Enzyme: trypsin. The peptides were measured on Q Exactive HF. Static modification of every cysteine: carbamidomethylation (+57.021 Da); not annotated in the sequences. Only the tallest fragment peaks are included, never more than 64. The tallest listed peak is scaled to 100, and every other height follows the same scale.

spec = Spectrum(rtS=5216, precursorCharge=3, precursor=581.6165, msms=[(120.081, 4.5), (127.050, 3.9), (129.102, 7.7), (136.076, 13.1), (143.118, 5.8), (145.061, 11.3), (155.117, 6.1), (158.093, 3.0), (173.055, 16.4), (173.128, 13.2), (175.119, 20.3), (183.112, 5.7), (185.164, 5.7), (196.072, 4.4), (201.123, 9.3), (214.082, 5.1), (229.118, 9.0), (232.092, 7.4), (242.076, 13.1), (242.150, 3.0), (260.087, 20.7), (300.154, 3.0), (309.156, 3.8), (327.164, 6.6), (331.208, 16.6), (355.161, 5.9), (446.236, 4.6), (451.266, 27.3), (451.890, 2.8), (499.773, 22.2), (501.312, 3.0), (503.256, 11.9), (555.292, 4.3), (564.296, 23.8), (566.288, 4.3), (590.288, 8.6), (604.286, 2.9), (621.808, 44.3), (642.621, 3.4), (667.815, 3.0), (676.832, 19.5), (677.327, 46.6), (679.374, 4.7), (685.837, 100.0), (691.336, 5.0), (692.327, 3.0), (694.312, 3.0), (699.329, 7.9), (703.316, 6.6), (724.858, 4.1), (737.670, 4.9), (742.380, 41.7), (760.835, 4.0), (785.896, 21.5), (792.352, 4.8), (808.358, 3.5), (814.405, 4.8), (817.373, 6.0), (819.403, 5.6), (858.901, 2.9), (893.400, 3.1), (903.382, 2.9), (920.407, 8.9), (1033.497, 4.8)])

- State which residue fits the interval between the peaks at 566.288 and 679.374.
  The gap comes to 113.086. The residue that fits is leucine or isoleucine (L/I), residue mass 113.084.

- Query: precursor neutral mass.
  1741.828 Da [(m/z − 1.00728) × 3].

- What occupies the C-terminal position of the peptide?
  Arginine, i.e. R.

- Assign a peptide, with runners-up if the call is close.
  {"DGSIQDEYRIDYLR": "very high"}

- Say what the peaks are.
  175.119,y1
451.266,y3
566.288,y4
679.374,y5
499.773,y7++
564.296,y8++
621.808,y9++
685.837,y10++
742.380,y11++
785.896,y12++
814.405,y13++
173.055,b2
260.087,b3
158.093,y1-NH3
555.292,y8-H2O++
676.832,y10-H2O++
677.327,y10-NH3++
242.076,b3-H2O
355.161,b4-H2O
145.061,a2
232.092,a3
173.128,internal SI-CO
183.112,internal SI-H2O
201.123,internal SI
229.118,internal ID
242.150,internal IQ
136.076,Y immonium

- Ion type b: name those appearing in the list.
  b2 and b3.

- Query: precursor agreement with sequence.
  Taking 581.6163 as the calculated m/z, the error equals +0.3 ppm.

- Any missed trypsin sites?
  1 missed, following R9.